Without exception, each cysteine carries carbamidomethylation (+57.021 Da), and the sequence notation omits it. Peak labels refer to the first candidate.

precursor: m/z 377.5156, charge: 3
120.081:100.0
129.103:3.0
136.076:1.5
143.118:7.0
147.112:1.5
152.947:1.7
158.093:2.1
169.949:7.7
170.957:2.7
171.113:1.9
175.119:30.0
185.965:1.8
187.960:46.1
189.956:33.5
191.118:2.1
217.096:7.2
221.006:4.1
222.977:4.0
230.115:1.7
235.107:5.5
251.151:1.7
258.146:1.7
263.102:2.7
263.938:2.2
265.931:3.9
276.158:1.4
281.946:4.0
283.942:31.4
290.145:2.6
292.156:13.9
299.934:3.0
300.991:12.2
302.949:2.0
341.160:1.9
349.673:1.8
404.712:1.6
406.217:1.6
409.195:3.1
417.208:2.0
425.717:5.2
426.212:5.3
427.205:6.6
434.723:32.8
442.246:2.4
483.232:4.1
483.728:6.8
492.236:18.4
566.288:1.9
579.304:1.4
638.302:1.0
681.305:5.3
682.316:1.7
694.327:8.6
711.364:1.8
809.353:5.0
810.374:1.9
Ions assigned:
ion	m/z
y1	175.119
y2	290.145
y3	427.205
y4++	292.156
y5++	349.673
y7++	434.723
y8++	492.236
b2	263.102
y1-NH3	158.093
y3-H2O	409.195
y5-NH3	681.305
y5-NH3++	341.160
y7-H2O++	425.717
y7-NH3++	426.212
y8-H2O++	483.232
a2	235.107
internal GI-CO	143.118
internal GI	171.113
immonium F	120.081
Match: FDGIDRHDR
ID confidence: very strong
Mods: none | Calculated monoisotopic mass: 1129.5265 Da | Precursor mass error: -1.3 ppm | Share of listed intensity explained: 53%

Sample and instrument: The sample material stems from Arabidopsis thaliana. Recorded for this sample: material: seedlings; genotype: expressing LTi6b-GFP; treatment: control bait LTi6b-GFP; time: 10 days old; extract: GFP-Trap immunoprecipitation, on-bead trypsin digest. Digestion: trypsin. Recorded with HCD fragmentation (instrument: Q Exactive).